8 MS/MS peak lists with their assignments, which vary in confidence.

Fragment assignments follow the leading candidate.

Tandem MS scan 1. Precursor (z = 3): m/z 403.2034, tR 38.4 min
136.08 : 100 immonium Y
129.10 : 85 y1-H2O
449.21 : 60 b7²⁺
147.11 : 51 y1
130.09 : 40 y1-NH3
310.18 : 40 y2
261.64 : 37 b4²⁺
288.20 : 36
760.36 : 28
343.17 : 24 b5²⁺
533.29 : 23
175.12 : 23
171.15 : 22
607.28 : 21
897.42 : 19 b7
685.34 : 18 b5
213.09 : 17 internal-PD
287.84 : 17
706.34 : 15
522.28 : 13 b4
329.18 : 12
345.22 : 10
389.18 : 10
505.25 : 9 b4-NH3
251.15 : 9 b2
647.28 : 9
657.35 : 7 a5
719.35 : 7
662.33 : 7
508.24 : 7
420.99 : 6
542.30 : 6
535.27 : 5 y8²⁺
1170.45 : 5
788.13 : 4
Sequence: HLRDYPDYK selected as M+1 (prob. 0.99)
Chemical formula: C55H79N15O16
Bonds covered: 6 of 8

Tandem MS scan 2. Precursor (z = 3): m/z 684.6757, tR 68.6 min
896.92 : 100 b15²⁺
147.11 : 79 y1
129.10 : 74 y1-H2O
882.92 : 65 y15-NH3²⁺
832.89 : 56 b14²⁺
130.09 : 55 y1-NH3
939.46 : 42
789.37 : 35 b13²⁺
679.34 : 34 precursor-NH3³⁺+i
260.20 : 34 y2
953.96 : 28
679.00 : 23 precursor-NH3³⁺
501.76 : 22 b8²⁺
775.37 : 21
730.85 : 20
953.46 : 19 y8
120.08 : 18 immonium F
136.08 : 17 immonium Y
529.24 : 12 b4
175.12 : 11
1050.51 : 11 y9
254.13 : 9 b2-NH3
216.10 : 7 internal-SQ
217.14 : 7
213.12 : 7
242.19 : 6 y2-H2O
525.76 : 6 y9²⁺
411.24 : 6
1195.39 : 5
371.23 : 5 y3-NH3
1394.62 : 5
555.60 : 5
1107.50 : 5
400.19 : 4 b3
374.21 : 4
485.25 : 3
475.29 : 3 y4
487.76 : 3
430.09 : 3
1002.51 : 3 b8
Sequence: NREELGFRPEYS(fo)ASQLK (prob. 0.65)

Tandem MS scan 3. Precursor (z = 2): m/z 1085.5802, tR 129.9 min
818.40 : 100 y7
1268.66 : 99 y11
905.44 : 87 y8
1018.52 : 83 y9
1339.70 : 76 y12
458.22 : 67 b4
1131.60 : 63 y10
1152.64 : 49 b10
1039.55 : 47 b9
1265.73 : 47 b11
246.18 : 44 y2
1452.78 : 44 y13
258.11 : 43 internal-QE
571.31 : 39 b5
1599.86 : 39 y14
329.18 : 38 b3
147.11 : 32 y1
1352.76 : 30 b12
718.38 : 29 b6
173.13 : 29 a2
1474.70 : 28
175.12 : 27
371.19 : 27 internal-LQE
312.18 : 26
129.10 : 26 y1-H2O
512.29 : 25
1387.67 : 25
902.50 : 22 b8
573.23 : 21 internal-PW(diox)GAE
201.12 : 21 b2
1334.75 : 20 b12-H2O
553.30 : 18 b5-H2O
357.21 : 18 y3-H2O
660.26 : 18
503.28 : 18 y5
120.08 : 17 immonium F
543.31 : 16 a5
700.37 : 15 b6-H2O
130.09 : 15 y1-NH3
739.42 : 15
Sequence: SLQELFLAHILSPW(diox)GAEVK (prob. 0.90)
Chemical formula: C101H156N24O29
Bonds covered: 14 of 18

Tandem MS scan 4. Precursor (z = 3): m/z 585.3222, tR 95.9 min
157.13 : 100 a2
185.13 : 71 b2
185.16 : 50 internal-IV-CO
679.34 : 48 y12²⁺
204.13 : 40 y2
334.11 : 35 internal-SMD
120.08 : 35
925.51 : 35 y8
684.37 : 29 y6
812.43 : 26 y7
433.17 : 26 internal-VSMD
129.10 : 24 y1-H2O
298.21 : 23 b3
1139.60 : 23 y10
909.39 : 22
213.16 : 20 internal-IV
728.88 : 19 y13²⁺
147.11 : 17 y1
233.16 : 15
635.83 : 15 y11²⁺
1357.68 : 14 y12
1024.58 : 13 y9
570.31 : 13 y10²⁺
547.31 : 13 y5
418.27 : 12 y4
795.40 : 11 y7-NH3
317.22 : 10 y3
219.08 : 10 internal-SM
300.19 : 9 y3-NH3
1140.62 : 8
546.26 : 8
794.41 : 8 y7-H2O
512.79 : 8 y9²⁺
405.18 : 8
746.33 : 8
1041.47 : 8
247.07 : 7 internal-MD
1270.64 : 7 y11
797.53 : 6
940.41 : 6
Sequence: ALIVSMDVIQHETIGK (prob. 0.99)
Chemical formula: C77H132N20O24S
Bonds covered: 14 of 15

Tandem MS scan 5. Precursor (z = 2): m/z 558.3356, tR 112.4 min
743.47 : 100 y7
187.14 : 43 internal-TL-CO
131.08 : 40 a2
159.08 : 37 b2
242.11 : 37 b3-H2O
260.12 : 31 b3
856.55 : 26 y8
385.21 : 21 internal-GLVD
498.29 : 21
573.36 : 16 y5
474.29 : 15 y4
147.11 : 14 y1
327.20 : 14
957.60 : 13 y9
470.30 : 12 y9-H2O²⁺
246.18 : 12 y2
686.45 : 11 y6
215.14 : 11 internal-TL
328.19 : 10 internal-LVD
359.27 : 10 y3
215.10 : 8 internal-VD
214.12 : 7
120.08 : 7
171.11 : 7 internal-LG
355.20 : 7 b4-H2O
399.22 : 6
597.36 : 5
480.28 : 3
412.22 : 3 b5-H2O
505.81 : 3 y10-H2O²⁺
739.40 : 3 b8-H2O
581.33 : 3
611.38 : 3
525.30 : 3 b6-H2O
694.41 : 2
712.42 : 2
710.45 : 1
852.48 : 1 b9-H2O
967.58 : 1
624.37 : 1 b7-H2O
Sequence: SATLGLVDIVK (prob. 0.99)
Chemical formula: C50H90N12O16
Bonds covered: 9 of 10

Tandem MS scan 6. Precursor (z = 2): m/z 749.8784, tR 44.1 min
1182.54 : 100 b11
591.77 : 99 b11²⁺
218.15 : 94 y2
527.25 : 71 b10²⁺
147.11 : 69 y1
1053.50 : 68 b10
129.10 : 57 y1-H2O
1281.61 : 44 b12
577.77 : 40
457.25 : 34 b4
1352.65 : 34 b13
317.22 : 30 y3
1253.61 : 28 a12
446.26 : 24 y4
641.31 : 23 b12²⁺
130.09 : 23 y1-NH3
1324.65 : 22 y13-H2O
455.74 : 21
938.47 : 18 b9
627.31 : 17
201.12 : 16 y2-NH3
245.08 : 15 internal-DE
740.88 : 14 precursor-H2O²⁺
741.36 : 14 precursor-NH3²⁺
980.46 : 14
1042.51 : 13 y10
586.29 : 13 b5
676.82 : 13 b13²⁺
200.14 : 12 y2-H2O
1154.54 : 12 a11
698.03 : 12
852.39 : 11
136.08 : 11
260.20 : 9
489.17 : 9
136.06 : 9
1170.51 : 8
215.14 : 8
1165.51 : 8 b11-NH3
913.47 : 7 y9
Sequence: RKGDEVD(-h2o)GVDEVAK (prob. 0.75); or RKGDEVDGVD(-h2o)EVAK (prob. 0.05)

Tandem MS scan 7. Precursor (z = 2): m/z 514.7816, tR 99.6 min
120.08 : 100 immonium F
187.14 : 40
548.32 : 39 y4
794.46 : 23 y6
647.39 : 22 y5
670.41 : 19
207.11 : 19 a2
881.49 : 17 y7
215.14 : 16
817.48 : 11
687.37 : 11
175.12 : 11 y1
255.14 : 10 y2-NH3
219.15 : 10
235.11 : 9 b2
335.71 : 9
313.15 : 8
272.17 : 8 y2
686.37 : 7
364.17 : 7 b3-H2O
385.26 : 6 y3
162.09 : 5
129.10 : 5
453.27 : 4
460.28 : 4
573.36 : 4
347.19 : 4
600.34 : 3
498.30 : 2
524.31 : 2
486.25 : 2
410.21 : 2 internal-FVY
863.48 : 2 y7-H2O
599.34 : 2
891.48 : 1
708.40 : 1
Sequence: FSFVYLPR (prob. 0.99)
Chemical formula: C52H73N11O11
Bonds covered: 7 of 7

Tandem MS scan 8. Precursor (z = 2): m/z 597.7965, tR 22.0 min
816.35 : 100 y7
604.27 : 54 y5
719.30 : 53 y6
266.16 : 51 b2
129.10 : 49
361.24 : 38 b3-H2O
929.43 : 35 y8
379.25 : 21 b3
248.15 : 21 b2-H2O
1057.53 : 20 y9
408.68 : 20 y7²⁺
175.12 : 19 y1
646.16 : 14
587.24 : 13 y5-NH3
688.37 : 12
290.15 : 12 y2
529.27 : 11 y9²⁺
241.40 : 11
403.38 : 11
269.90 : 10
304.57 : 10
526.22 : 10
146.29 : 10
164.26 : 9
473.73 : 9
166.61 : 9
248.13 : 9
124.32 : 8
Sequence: HKLPN(deam)QGEDR (prob. 0.98)
Chemical formula: C49H79N17O18
Bonds covered: 7 of 9

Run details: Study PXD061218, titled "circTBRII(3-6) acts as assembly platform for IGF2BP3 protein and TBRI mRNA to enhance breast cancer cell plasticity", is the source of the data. Species of origin: Homo sapiens. Sample conditions: strain: MDA-MB-231; material: cell lysate; extract: RNA pull-down with biotinylated antisense probe, on-bead tryptic digest. Proteins were proteolysed with trypsin. Measured on Orbitrap Exploris 480 (HCD).